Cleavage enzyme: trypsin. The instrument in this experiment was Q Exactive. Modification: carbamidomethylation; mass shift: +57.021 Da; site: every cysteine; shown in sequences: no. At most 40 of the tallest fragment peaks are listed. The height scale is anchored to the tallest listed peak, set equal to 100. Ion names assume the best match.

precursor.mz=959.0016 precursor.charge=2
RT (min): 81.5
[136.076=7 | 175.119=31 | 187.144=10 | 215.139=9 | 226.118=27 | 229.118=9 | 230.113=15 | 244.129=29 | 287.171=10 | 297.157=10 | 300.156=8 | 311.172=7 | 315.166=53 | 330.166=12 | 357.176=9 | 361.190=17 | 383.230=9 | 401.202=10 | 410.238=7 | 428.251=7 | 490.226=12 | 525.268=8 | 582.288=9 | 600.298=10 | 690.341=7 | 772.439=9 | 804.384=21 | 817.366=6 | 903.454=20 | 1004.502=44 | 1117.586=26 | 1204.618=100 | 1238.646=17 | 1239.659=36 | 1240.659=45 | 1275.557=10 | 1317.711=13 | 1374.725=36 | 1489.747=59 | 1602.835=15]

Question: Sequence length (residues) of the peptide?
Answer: Length: 19 residues.

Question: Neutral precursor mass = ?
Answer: Mass (neutral) 1915.989 Da, computed as (m/z − 1.00728) × 2.

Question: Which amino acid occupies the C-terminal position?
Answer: It is arginine (R).

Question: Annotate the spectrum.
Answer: 175.12: y(1); 490.23: y(4); 690.34: y(6); 804.38: y(7); 903.45: y(8); 1004.50: y(9); 1117.59: y(10); 1204.62: y(11); 1317.71: y(12); 1374.73: y(13); 1489.75: y(14); 1602.84: y(15); 244.13: b(3); 315.17: b(4); 428.25: b(5); 600.30: b(7); 226.12: b(3)-H2O; 297.16: b(4)-H2O; 410.24: b(5)-H2O; 525.27: b(6)-H2O; 582.29: b(7)-H2O; 287.17: a(4); 187.14: internal-LT-CO; 215.14: internal-LT; 229.12: internal-ID; 300.16: internal-AID; 330.17: internal-TVE; 357.18: internal-AIDG; 401.20: internal-TVEA

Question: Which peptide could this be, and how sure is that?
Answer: GSVAIDGISLTVNTVEADR
How sure: confident, 99%

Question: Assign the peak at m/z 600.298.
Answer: At m/z 600.298 the ion is b(7), which denotes the first 7 residues (GSVAIDG), charge 1+.

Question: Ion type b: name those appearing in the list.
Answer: b3, b4, b5 and b7.